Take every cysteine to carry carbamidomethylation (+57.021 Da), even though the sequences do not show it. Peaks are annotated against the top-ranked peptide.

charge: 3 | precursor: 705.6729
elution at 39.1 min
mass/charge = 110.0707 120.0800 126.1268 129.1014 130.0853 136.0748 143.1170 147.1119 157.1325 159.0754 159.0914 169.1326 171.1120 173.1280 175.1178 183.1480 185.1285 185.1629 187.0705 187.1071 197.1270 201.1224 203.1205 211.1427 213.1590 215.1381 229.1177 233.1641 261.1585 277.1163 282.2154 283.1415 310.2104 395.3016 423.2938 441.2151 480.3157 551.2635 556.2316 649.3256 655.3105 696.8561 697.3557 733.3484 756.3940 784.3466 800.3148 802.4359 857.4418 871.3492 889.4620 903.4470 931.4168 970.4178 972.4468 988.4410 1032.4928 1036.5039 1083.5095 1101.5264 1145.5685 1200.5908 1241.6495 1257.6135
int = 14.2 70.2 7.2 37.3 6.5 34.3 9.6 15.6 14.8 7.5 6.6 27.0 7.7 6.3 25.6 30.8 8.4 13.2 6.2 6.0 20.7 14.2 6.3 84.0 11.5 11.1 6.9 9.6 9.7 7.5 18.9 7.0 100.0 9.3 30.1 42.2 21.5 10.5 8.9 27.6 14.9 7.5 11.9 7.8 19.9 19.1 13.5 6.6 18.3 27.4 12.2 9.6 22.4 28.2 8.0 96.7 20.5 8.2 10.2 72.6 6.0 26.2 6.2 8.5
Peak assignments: y1 at 147.1119 | y6 at 800.3148 | y7 at 871.3492 | y8 at 970.4178 | y9 at 1083.5095 | b2 at 187.0705 | b7 at 756.3940 | b8 at 903.4470 | b9 at 1032.4928 | b10 at 1145.5685 | y1-H2O at 129.1014 | y1-NH3 at 130.0853 | b12-H2O++ at 649.3256 | a2 at 159.0754 | imm(F) at 120.0800 | imm(Y) at 136.0748
Likeliest peptide: DAIKQEAFEIVANDCYTK (90%)
Error: -1.0 ppm | Explained intensity: 26% | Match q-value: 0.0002 | Order not fixed by the main ion series: D1-A2, I3-A7, N13-T17

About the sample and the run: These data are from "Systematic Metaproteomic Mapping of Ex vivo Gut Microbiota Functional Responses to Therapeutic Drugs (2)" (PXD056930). The digest was prepared with trypsin. These are HCD spectra acquired on Orbitrap Exploris 480.